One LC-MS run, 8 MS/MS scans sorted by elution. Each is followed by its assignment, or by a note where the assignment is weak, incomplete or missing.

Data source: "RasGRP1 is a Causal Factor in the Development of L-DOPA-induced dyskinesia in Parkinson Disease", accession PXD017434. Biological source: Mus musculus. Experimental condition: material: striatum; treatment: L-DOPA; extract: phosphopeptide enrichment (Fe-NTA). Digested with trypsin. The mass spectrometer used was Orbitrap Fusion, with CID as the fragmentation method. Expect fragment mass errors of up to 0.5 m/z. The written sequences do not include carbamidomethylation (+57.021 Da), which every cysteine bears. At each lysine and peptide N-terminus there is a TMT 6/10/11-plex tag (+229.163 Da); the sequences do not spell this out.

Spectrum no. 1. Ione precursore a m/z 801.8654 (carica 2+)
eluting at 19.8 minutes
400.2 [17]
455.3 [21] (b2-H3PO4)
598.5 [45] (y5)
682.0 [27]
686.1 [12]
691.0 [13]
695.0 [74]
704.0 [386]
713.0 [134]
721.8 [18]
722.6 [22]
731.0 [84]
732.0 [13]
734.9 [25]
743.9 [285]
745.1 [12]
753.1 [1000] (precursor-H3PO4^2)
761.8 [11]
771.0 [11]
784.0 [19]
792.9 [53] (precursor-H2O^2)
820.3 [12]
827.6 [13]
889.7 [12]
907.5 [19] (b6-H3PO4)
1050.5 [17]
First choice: RS(ph)PTSS(ph)PTPQR (low); RS(ph)PTS(ph)SPTPQR (very low); RS(ph)PTSSPT(ph)PQR (very low); RS(ph)PT(ph)SSPTPQR (very low)
The doubt is over which residue is modified.
Precursor neutral mass: 1601.716 Da

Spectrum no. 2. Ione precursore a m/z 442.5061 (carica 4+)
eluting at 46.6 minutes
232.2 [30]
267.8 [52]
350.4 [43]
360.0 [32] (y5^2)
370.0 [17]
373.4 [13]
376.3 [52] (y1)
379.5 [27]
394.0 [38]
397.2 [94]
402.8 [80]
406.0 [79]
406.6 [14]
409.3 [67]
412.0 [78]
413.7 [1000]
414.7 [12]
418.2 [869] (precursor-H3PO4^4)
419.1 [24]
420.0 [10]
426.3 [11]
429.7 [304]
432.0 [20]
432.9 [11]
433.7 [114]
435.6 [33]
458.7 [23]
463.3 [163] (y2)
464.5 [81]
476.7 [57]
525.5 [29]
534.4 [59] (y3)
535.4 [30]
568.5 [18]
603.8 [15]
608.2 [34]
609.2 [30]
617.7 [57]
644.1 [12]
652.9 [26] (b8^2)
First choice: T(ph)PPKSPSASK (low); TPPKS(ph)PSASK (low)
The doubt is over which residue is modified.
Precursor neutral mass: 1765.995 Da

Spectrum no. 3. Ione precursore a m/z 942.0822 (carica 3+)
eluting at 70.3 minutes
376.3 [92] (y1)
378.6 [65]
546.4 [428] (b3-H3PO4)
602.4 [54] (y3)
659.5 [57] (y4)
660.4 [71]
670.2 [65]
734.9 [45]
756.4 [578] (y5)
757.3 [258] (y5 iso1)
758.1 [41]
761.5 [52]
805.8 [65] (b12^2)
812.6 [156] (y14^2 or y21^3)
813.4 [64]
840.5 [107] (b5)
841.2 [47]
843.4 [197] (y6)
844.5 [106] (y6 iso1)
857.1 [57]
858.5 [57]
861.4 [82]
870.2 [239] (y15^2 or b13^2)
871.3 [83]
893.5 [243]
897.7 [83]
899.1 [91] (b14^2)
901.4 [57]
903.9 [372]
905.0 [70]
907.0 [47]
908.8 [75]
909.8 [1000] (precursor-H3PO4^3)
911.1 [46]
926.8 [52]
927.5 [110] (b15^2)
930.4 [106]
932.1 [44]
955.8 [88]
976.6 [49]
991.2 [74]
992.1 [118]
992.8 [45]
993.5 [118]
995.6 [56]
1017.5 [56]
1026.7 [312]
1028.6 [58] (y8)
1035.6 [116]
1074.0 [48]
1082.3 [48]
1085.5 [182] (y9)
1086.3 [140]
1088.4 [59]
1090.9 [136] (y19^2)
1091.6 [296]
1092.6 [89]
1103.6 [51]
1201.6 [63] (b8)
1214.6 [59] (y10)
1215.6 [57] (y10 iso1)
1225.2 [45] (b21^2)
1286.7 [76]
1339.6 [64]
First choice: CSS(ph)PVDMDHSNAEGGQSPGPEK (fairly high); CS(ph)SPVDMDHSNAEGGQSPGPEK (very low)
The doubt is over which residue is modified.
Error: +0.0 ppm
Share of listed intensity explained: 52%
Backbone bonds with an ion: 12 of 21
Precursor neutral mass: 2823.225 Da

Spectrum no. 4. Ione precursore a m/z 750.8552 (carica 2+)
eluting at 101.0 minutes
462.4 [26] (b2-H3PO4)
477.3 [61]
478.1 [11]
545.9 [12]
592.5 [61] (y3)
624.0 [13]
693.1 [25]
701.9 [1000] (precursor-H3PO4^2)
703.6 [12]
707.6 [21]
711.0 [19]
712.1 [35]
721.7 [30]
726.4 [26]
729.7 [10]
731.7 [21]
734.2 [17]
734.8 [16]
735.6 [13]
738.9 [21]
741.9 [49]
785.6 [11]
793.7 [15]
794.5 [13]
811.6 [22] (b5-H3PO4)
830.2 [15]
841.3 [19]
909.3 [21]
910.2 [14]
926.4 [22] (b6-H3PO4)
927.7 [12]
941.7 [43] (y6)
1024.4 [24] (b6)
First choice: YS(ph)FSDDTK (high)
Error: +0.5 ppm
Share of listed intensity explained: 69%
Backbone bonds with an ion: 3 of 7
Precursor neutral mass: 1499.696 Da

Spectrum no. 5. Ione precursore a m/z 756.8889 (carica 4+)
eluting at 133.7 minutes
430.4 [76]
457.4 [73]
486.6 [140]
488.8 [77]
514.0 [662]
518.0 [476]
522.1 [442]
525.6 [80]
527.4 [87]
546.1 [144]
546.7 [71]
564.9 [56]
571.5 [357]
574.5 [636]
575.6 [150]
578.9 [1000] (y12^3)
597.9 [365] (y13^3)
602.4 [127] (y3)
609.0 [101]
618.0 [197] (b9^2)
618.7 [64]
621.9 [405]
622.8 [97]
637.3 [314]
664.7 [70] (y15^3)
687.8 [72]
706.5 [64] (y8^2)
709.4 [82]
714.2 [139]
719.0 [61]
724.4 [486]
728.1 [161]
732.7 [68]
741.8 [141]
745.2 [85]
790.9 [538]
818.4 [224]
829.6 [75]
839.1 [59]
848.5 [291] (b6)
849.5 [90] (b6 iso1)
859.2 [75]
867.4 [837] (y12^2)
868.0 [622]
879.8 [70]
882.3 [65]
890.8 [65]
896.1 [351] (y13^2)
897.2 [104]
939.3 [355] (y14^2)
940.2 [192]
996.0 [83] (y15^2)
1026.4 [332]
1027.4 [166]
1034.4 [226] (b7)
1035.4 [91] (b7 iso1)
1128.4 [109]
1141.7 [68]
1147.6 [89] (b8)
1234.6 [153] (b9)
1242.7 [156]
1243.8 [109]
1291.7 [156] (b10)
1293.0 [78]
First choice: GEETAMWISGPGPAPSKST(ph)PEK (low); GEETAMWISGPGPAPSKS(ph)TPEK (very low); GEETAMWISGPGPAPS(ph)KSTPEK (very low)
The doubt is over which residue is modified.
Precursor neutral mass: 3023.526 Da

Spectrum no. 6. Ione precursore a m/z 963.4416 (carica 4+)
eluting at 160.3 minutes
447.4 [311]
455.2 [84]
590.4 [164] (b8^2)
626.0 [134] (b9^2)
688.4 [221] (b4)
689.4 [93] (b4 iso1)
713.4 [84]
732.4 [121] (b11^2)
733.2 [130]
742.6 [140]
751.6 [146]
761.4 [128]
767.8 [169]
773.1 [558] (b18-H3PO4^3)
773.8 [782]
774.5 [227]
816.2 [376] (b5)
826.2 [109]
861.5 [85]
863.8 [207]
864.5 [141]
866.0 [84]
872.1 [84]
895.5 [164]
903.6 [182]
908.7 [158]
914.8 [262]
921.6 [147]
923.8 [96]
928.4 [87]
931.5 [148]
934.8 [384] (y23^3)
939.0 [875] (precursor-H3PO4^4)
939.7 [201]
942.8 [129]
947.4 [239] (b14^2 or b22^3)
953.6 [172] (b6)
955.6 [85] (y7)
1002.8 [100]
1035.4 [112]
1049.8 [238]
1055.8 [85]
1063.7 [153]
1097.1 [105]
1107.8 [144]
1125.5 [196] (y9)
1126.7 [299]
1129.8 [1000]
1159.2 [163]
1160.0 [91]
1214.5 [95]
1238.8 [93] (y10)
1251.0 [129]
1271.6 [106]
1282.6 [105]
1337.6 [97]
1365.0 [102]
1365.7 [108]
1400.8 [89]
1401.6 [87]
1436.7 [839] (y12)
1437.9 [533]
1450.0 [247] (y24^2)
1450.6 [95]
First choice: EAEEQHPEAVNWEDRPST(ph)PTILGYEVMEER (low); EAEEQHPEAVNWEDRPS(ph)TPTILGYEVMEER (very low)
The doubt is over which residue is modified.
Precursor neutral mass: 3849.737 Da

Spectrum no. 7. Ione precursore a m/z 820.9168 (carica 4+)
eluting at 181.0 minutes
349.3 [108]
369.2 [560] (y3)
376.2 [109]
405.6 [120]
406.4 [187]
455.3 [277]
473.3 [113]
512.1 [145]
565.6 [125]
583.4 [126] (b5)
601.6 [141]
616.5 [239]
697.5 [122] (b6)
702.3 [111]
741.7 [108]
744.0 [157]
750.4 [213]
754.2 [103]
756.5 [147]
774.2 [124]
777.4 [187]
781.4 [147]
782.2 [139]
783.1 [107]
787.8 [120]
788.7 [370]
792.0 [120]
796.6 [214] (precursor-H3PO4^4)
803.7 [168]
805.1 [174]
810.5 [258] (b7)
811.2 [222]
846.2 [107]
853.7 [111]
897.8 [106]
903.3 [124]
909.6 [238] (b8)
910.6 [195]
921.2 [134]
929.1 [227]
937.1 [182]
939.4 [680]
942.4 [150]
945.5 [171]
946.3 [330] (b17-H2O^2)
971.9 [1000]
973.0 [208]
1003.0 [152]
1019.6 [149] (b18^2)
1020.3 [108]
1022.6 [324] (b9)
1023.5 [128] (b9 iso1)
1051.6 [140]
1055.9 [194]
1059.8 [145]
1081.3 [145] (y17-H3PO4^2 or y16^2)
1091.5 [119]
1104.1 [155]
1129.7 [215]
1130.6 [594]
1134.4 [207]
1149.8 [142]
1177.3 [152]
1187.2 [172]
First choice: AAGPGNLVLPGS(ph)LTAS(ph)LECVKEEPPR (low); AAGPGNLVLPGSLT(ph)AS(ph)LECVKEEPPR (very low); AAGPGNLVLPGS(ph)LT(ph)ASLECVKEEPPR (very low)
The doubt is over which residue is modified.
Precursor neutral mass: 3279.638 Da

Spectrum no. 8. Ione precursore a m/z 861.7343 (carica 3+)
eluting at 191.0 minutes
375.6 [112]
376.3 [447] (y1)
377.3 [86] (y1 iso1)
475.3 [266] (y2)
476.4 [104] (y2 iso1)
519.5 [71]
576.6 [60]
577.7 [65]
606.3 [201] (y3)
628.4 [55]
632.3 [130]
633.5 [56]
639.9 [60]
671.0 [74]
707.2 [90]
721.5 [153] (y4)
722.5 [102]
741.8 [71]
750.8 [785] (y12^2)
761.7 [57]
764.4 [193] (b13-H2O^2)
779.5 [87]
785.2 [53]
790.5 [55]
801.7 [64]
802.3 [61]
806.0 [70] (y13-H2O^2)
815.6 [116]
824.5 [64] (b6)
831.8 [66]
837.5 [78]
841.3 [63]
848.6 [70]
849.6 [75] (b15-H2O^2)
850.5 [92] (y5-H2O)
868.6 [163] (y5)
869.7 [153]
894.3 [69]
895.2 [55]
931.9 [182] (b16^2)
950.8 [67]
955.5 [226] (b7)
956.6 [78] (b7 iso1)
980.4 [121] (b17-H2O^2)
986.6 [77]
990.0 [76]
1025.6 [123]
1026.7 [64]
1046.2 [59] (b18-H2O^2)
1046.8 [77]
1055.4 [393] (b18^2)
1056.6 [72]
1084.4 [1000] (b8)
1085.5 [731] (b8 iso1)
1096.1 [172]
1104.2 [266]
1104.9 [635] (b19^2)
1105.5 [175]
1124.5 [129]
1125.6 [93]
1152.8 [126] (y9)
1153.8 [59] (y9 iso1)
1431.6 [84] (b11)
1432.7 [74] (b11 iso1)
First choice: GASS(ph)PDMEPSYGGGLFDMVK (medium); GAS(ph)SPDMEPSYGGGLFDMVK (very low)
The doubt is over which residue is modified.
Precursor neutral mass: 2582.181 Da